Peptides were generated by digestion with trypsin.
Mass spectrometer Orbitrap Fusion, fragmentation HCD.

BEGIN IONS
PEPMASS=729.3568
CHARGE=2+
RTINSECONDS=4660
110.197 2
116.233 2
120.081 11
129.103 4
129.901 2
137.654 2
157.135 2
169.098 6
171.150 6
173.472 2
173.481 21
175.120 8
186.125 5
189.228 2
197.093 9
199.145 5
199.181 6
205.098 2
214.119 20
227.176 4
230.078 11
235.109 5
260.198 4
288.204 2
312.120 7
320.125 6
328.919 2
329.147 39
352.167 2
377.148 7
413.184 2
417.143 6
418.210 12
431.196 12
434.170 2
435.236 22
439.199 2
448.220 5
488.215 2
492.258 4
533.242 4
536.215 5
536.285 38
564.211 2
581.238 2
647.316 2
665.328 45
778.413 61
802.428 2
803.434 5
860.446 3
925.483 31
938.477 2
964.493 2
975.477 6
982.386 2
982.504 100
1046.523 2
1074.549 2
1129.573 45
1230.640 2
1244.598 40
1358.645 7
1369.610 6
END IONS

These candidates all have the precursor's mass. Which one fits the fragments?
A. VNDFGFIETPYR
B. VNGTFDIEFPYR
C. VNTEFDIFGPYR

Choose A, VNDFGFIETPYR. Matching b and y ions: 13 for A, 5 for B and 6 for C.

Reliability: confident, 99%
Interpreted peaks: 175.120 (y1) | 435.236 (y3) | 536.285 (y4) | 665.328 (y5) | 778.413 (y6) | 925.483 (y7) | 982.504 (y8) | 1129.573 (y9) | 1244.598 (y10) | 1358.645 (y11) | 214.119 (b2) | 329.147 (b3) | 533.242 (b5) | 418.210 (y3-NH3) | 647.316 (y5-H2O) | 964.493 (y8-H2O) | 197.093 (b2-NH3) | 312.120 (b3-NH3) | 186.125 (a2) | 205.098 (internal-FG) | 230.078 (internal-ND) | 320.125 (internal-DFG) | 352.167 (internal-FGF) | 377.148 (internal-NDF) | 434.170 (internal-NDFG) | 120.081 (Imm-F)
Further peaks fit a co-eluting peptide: VVIDKENTTIVDGAGKGDDIK/3 at m/z 729.72, with 199.145 (b2) | 260.198 (y2) | 803.434 (y8) | 860.446 (y9) | 975.477 (y10) | 1074.549 (y11)